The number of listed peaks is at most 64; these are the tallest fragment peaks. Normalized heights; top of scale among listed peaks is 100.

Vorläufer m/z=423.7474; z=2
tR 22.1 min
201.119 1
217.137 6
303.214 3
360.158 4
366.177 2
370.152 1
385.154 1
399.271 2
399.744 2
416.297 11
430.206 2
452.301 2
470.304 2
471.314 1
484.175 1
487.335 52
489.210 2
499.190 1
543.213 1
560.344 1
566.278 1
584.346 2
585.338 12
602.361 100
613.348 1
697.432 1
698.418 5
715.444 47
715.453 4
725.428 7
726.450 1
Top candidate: MLDALKR
Probability correct: 0.99
Modified residues: none | Monoisotopic mass: 845.4793 Da | Explained intensity: 88% | Bond coverage: 5 of 6 | Protein match: Two-component response regulator FixJ (fixJ, A0A0H3C6K9) | Protein's organism: Caulobacter vibrioides | Order taken from the database: K6-R7
Matched peaks: 303.214 y2+ | 416.297 y3+ | 487.335 y4+ | 602.361 y5+ | 715.444 y6+ | 360.158 b3+ | 399.271 y3-NH3+ | 470.304 y4-NH3+ | 584.346 y5-H2O+ | 585.338 y5-NH3+ | 697.432 y6-H2O+ | 698.418 y6-NH3+ | 217.137 a2+

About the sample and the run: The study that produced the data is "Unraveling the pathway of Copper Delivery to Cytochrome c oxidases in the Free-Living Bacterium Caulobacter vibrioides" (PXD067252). The sample material stems from Caulobacter vibrioides NA1000. Sample details: strain: NA1000; material: whole cells. Cleaved with trypsin. Analysis was carried out on timsTOF Pro.